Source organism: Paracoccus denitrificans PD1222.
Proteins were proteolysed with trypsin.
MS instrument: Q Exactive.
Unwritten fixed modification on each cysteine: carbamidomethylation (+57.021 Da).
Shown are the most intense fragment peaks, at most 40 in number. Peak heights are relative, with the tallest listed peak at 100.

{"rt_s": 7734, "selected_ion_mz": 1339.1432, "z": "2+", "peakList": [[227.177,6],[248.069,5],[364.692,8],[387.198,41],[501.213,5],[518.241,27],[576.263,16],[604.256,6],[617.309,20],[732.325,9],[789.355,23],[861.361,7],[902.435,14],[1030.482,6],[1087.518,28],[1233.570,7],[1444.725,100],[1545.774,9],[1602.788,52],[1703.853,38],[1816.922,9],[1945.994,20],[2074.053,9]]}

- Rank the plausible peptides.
  1. SCLGWQELTGTPFLGQIGDVMPDR - 0.99

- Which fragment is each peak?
  1444.725 y13
1602.788 y15
387.198 y3
1703.853 y16
1087.518 y10
518.241 y4
789.355 y7
617.309 y5
1945.994 y18
576.263 a5
902.435 y8
1816.922 y17
732.325 b6
1545.774 y14
2074.053 y19
861.361 b7
1233.570 b11
1030.482 y9
604.256 b5
501.213 y4-NH3
248.069 b2

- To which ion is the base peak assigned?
  The ion y13 accounts for m/z 1444.725: the last 13 residues (PFLGQIGDVMPDR), charge 1+.

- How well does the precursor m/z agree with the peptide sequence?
  The theoretical m/z is 1339.1411, which gives an error of +1.6 ppm.